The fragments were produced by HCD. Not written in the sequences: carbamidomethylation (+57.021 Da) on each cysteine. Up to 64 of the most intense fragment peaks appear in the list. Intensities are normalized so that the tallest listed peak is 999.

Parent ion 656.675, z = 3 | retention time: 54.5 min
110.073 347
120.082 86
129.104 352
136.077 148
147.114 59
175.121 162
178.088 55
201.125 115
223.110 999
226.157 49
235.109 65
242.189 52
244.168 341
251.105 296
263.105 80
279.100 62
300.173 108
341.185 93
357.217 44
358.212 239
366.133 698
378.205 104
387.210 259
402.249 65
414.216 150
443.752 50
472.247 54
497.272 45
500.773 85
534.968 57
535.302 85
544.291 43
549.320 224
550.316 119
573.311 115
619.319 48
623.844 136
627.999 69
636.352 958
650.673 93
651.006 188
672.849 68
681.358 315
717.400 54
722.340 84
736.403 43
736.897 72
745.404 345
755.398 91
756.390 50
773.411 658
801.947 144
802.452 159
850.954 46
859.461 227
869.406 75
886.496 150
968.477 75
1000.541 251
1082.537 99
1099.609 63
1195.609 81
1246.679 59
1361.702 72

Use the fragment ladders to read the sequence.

Given a precursor m/z of 656.675 and a charge of 3+, the neutral mass equals 1967.003 Da.

y series, C-terminal residue first, counted from water plus a proton (19.018):
y1 175.121: +156.103 = R
y3 402.249: +227.128 = tentatively A + R, or L/I + N, or Q + V, order unknown
y4 549.320: +147.071 = F
y5 636.352: +87.032 = S
y6 773.411: +137.059 = H
y7 886.496: +113.085 = L/I
y8 1000.541: +114.045 = N
y9 1099.609: +99.068 = V
y10 1246.679: +147.070 = F
y11 1361.702: +115.023 = D
Remainder from the last y ion to MH+: 606.31 = residues left unassigned

Take a proton (1.007) as the start and read the b series from the N-terminus:
b2 251.105: +250.098 = tentatively S + Y, order unknown
b3 366.133: +115.028 = D
b ion 722.340: +356.207 = residues left unassigned
b ion 869.406: +147.066 = F
b ion 968.477: +99.071 = V
b ion 1195.609: +227.132 = tentatively A + R, or L/I + N, or Q + V, order unknown

Between the cleavages of b 366.133 and y 1361.702, by the precursor mass: 241.18 = tentatively K + L/I, order unknown

Combined: <250.098>D<241.18>DFVNLHSF<227.128>R. These steps give only the mass of each gap. L = Leu or Ile.

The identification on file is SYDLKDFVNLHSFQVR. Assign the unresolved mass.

250.098 = SY (calculated 250.095)
241.18 = LK (calculated 241.179)
227.128 = QV (calculated 227.127)
Whole peptide: calculated 1966.990 Da, measured 1967.003.

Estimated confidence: 0.99
Matched peaks:
175.12 y1
402.25 y3
549.32 y4
636.35 y5
773.41 y6
387.21 y6 2+
886.50 y7
443.75 y7 2+
1000.54 y8
500.77 y8 2+
1099.61 y9
1246.68 y10
623.84 y10 2+
1361.70 y11
681.36 y11 2+
745.40 y12 2+
801.95 y13 2+
534.97 y13 3+
859.46 y14 2+
573.31 y14 3+
251.11 b2
366.13 b3
722.34 b6
869.41 b7
968.48 b8
1195.61 b10
619.32 y5-NH3
755.40 y6-H2O
756.39 y6-NH3
378.21 y6-H2O 2+
672.85 y11-NH3 2+
736.40 y12-H2O 2+
736.90 y12-NH3 2+
850.95 y14-NH3 2+
223.11 a2
650.67 prec-H2O 3+
651.01 prec-NH3 3+
235.11 int SF
242.19 int LK
263.11 int DF
279.10 int YD
357.22 int DLK
472.25 int DLKD
110.07 imm H
120.08 imm F
136.08 imm Y
535.30 y13 3+ M+1
802.45 y13 2+ M+1